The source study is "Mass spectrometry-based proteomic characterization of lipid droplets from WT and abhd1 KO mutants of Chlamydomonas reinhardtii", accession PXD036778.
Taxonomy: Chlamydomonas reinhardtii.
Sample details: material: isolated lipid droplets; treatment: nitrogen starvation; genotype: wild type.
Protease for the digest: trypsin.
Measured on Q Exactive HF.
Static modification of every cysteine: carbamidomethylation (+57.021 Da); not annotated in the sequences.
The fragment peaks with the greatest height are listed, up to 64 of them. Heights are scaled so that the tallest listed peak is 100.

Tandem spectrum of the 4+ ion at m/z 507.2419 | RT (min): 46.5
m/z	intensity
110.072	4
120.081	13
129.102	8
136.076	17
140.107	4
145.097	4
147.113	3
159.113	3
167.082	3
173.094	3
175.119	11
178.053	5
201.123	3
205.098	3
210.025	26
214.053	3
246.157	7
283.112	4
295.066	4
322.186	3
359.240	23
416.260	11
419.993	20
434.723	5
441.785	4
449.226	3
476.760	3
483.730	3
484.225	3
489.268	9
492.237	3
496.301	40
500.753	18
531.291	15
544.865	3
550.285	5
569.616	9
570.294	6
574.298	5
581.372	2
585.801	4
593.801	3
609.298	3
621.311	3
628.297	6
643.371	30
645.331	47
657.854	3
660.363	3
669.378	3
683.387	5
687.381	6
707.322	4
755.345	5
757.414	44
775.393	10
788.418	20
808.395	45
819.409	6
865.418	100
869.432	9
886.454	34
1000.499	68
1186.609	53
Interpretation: ATM[+15.9949]YNDKSVNENFHIAR
Conf.: 99%
Molecular formula: C86H132N26O29S | Calculated monoisotopic mass: 2024.9374 Da | Error: +0.5 ppm | Share of listed intensity explained: 49% | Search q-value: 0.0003 | Observed mass: 2024.938 Da | Residues whose order the peaks leave open: A1-T2, Y4-D6
What each peak is:
- 110.072: immonium H
- 120.081: immonium F
- 136.076: immonium Y
- 145.097: a2
- 173.094: b2
- 175.119: y1
- 246.157: y2
- 322.186: y5^2+
- 359.240: y3
- 434.723: y7-H2O^2+
- 492.237: y8-NH3^2+
- 496.301: y4
- 500.753: y8^2+
- 550.285: y9^2+
- 569.616: y14^3+
- 593.801: y10^2+
- 643.371: y5
- 657.854: y11^2+
- 757.414: y6
- 869.432: y7-NH3
- 886.454: y7
- 1000.499: y8
- 1186.609: y10